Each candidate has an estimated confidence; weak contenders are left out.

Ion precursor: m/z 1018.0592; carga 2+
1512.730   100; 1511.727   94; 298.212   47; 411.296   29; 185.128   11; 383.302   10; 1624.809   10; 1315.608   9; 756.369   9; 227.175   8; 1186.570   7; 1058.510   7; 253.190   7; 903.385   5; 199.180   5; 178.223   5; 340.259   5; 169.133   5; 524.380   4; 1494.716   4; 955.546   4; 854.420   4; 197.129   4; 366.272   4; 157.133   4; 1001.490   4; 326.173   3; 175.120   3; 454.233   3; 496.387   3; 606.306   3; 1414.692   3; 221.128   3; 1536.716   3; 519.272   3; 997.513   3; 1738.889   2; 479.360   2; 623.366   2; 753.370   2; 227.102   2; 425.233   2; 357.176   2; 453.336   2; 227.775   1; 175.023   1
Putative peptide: ALLLLPVEQGFTFSGIC[Propionamide]R
Confidence: fair
Peak assignments: 157.133 = a2; 169.133 = int PV-CO; 175.120 = y1; 185.128 = b2; 197.129 = int PV; 199.180 = int LL-CO; 227.175 = int LL; 298.212 = b3; 326.173 = int PVE; 340.259 = int LLL; 357.176 = int VEQ; 383.302 = a4; 411.296 = b4; 454.233 = int PVEQ; 496.387 = a5; 519.272 = y4; 524.380 = b5; 606.306 = y5; 753.370 = y6; 756.369 = y13^2+; 854.420 = y7; 1001.490 = y8; 1058.510 = y9; 1186.570 = y10; 1315.608 = y11; 1414.692 = y12; 1494.716 = y13-NH3; 1511.727 = y13; 1512.730 = y13 M+1; 1624.809 = y14

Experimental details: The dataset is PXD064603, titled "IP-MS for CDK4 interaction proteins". The origin of the sample is Homo sapiens. Protease: trypsin. Setup: Orbitrap Fusion Lumos, HCD.